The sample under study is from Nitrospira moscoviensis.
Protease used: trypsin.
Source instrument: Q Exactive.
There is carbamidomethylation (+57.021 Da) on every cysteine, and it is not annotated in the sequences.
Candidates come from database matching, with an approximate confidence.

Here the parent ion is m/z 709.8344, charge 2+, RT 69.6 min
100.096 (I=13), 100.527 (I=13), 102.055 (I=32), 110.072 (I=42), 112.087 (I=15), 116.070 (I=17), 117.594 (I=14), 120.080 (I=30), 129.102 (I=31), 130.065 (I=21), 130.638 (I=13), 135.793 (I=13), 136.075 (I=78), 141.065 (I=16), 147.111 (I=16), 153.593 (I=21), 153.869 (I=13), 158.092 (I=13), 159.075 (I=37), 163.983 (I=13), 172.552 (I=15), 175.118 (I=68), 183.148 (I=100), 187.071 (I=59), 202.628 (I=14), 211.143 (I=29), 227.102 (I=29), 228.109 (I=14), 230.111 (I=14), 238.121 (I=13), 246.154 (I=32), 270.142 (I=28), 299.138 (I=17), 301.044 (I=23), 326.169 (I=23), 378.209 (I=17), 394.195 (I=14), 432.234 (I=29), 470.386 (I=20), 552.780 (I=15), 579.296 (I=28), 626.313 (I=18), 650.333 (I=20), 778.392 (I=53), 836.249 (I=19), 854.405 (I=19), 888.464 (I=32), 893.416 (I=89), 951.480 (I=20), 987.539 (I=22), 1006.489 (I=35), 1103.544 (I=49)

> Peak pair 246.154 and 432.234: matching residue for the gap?
A gap of 186.080 fits tryptophan (W), residue mass 186.079.

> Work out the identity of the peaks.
{"y1": 175.118, "y2": 246.154, "y3": 432.234, "y4": 579.296, "y5": 650.333, "y6": 778.392, "y7": 893.416, "y8": 1006.489, "y9": 1103.544, "b2": 187.071, "y1-17": 158.092, "a2": 159.075, "int PID": 326.169, "imm. E": 102.055, "imm. R-17": 112.087, "imm. F": 120.080}

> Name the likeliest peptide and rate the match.
ADEPIDQAFWAR (0.99)

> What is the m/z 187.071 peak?
The ion observed at m/z 187.071 is b2. It represents the first 2 residues (AD), charge 1+.

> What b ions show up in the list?
b2.

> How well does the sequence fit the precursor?
-5.9 ppm, based on a calculated m/z of 709.8386.